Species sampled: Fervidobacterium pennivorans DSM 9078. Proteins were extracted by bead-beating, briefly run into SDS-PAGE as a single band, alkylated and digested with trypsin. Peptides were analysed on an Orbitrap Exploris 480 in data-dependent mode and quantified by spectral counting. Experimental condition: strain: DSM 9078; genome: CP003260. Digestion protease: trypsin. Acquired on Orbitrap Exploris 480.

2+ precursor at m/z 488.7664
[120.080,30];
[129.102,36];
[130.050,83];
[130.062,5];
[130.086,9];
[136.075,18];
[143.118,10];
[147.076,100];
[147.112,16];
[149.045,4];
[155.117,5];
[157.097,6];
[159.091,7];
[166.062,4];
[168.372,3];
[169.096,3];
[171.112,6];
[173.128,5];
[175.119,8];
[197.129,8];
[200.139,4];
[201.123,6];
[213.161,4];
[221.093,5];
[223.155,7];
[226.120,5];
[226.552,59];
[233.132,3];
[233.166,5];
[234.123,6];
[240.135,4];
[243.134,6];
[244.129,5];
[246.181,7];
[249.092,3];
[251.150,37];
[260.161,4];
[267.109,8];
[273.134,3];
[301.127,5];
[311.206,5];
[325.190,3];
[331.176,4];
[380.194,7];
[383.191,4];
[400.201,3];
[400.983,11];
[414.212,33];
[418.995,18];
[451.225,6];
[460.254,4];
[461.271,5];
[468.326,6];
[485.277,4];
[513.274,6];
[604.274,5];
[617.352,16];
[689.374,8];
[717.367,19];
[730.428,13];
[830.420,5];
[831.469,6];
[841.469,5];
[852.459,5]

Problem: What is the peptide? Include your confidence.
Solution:
  LHYVFGIQ, probability 95%

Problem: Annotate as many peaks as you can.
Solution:
| m/z | ion |
|---|---|
| 120.080 | immonium F |
| 130.050 | y1-NH3+ |
| 136.075 | immonium Y |
| 143.118 | internal GI-CO |
| 147.076 | y1+ |
| 171.112 | internal GI |
| 223.155 | a2+ |
| 243.134 | y2-NH3+ |
| 251.150 | b2+ |
| 260.161 | y2+ |
| 273.134 | internal HY-CO |
| 301.127 | internal HY |
| 414.212 | b3+ |
| 513.274 | b4+ |
| 689.374 | a6+ |
| 717.367 | b6+ |